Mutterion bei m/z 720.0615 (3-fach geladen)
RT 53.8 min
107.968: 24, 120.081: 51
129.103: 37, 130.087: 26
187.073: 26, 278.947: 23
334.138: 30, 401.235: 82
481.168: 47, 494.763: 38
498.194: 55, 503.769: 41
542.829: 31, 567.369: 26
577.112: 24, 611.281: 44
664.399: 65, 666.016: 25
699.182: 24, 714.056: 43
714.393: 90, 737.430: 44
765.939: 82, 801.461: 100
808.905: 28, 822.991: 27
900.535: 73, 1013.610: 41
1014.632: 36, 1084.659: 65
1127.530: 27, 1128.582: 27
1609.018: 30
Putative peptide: QGTNNIGEFLALVHGLAYLK 0.90
Modifications: none; Molecular formula: C99H156N26O28; Calculated monoisotopic mass: 2157.1582 Da; Precursor mass error: +2.1 ppm; Intensity explained: 71%; Backbone bonds with an ion: 7 of 19; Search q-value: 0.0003; From protein: Ribonuclease H (Celly_1250, F0RGP9); Position in protein: 116-135; Species: Cellulophaga lytica; Order taken from the database: Q1-I6, E8-L10, G15-K20
Explained peaks:
120.081 immonium F
129.103 y1-H2O
130.087 y1-NH3
187.073 GE internal
334.138 GEF internal
401.235 y7++
498.194 b5-NH3
542.829 y10++
611.281 b6-NH3
664.399 y6
714.056 prec-H2O+++
714.393 prec-NH3+++
737.430 y13++
765.939 y14++
801.461 y7
900.535 y8
1013.610 y9
1084.659 y10
1127.530 b11-H2O

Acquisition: The study covers Cellulophaga lytica and Pseudosulfitobacter pseudonitzschiae. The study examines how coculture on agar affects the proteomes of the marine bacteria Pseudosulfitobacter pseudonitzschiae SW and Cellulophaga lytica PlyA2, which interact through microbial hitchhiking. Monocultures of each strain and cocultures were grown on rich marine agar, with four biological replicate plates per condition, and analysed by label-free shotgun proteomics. Sample details: material: cells from agar colonies; medium: RMAR agar (1.2% agar). Cleaved with trypsin. Instrument used: Orbitrap Exploris 480. Fragmentation used: HCD.